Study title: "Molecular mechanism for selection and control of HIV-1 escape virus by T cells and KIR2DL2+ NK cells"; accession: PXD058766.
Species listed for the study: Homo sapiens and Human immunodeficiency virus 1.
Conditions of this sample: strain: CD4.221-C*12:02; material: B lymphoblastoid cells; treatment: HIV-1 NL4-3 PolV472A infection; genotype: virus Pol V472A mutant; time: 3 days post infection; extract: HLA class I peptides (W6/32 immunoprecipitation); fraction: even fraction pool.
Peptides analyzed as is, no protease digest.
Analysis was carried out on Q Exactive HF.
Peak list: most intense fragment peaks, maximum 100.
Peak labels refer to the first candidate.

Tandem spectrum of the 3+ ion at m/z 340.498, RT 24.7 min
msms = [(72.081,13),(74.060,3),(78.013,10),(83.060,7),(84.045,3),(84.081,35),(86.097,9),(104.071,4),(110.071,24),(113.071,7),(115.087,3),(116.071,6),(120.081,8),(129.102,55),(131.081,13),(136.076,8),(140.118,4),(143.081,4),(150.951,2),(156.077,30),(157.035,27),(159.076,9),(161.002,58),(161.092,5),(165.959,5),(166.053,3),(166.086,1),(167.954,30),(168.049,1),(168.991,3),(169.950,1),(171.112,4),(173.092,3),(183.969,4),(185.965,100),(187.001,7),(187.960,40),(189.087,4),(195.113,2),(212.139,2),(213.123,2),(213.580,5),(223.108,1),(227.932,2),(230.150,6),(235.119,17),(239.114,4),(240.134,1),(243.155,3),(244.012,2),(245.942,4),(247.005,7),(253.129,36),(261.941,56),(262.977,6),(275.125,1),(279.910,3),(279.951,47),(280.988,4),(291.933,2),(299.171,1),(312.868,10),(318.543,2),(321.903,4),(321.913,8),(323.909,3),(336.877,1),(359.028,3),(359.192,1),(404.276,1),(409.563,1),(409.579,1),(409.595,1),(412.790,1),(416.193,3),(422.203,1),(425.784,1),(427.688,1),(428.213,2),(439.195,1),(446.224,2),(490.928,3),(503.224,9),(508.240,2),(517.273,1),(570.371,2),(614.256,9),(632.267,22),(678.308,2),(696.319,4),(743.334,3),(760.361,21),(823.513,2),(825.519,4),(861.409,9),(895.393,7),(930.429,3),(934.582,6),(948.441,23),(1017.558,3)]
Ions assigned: 156.077 = y1, 253.129 = y2, 416.193 = y3, 503.224 = y4, 632.267 = y5, 760.361 = y6, 861.409 = y7, 948.441 = y8, 159.076 = b2, 235.119 = y2-H2O, 614.256 = y5-H2O, 743.334 = y6-NH3, 422.203 = y7-H2O²⁺, 930.429 = y8-H2O, 131.081 = a2, 359.192 = internal TKE, 446.224 = internal STKE, 508.240 = internal KESY, 74.060 = imm(T), 84.045 = imm(E-H2O), 84.081 = imm(K-NH3), 110.071 = imm(H), 136.076 = imm(Y)
Leading candidate: ASTKESYPH
Probability: 0.99
Calculated mass: 1018.4720 Da; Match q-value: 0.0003; Stretches of unproven order: none